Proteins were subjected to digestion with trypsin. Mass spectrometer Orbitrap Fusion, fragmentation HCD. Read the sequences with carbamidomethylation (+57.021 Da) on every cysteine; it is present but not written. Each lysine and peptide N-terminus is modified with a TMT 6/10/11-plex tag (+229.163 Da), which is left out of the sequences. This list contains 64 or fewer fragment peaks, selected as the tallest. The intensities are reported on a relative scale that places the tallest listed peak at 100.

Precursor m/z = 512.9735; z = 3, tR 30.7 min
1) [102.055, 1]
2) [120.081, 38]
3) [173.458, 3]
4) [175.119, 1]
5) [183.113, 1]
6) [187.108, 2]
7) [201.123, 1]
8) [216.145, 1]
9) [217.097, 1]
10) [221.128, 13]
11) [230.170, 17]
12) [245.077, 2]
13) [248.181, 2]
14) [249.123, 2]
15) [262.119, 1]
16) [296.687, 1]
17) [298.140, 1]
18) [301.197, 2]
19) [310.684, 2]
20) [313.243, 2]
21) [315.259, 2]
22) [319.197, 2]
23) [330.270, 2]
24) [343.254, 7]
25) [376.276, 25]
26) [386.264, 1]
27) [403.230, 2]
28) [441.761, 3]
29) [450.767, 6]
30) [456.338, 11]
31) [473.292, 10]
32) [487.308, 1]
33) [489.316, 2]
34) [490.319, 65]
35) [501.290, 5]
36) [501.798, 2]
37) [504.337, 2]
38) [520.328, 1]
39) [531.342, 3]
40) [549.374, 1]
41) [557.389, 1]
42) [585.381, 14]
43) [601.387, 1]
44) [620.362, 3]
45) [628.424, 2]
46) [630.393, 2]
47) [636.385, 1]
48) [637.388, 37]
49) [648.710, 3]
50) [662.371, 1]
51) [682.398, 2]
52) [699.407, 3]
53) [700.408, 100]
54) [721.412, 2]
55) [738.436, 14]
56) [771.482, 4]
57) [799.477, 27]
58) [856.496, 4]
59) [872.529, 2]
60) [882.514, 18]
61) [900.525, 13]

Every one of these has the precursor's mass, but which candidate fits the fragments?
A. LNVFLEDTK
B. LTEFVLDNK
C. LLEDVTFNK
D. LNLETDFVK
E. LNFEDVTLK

Option C.

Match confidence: 0.99
Identified fragments: [(700.41, "b4"), (490.32, "y2"), (120.08, "immonium F"), (637.39, "y3"), (799.48, "b5"), (376.28, "y1"), (882.51, "b6-H2O"), (230.17, "cleaved tag"), (585.38, "b3"), (738.44, "y4"), (221.13, "TF-CO internal"), (900.53, "b6"), (456.34, "b2"), (473.29, "y2-NH3"), (343.25, "b1"), (771.48, "a5"), (620.36, "y3-NH3"), (319.20, "y3++"), (249.12, "TF internal"), (721.41, "y4-NH3"), (682.40, "b4-H2O"), (872.53, "a6"), (315.26, "a1"), (310.68, "y3-NH3++"), (245.08, "ED internal"), (262.12, "FN internal"), (201.12, "VT internal"), (557.39, "a3"), (102.06, "immonium E"), (183.11, "VT-H2O internal")]